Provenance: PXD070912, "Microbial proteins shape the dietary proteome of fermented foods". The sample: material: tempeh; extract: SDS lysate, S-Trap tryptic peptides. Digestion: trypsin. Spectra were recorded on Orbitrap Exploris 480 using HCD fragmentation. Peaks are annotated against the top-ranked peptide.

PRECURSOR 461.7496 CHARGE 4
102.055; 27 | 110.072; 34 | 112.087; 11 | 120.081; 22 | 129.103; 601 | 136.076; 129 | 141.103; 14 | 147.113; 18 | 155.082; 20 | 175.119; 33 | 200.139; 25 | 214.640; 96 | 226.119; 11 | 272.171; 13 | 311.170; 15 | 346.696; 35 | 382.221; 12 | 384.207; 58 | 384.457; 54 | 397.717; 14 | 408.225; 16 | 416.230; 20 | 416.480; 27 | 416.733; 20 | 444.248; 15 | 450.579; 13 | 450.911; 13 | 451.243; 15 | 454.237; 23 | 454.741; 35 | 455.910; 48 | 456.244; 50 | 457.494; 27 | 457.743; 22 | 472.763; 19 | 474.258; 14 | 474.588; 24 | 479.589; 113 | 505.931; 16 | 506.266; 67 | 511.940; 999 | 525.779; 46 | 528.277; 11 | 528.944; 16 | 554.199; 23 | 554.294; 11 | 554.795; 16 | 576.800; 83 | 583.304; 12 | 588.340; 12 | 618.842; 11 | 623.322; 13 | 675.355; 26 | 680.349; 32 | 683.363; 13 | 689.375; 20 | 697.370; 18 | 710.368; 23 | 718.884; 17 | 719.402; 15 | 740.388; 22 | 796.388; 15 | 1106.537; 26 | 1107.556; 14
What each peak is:
y1	175.119
y2	272.171
y3++	214.640
y6	697.370
y7++	397.717
y9++	454.741
y10++	528.277
y11++	576.800
y13++	683.363
y13+++	455.910
y14++	718.884
y14+++	479.589
y15+++	511.940
y15++++	384.207
y16++++	416.230
b3	311.170
b4	408.225
b7++	346.696
b11++	525.779
y6-NH3	680.349
y14-NH3++	710.368
b7-NH3	675.355
a2	155.082
precursor-NH3++++	457.494
internal AK	200.139
internal PAG	226.119
internal PAGR	382.221
immonium R-NH3	112.087
immonium F	120.081
y15++++ M+1	384.457
y16++++ M+1	416.480
y16++++ M+2	416.733
y13+++ M+1	456.244
precursor-NH3++++ M+1	457.743
Peptide call: [Gln->pyro-Glu]-QAKPAGRPFGGPPGDRPR (0.99)
Mods: cyclisation to pyroglutamate on the N-terminus | Formula: C81H126N28O22 | Precursor error: +5.0 ppm | Share of listed intensity explained: 62%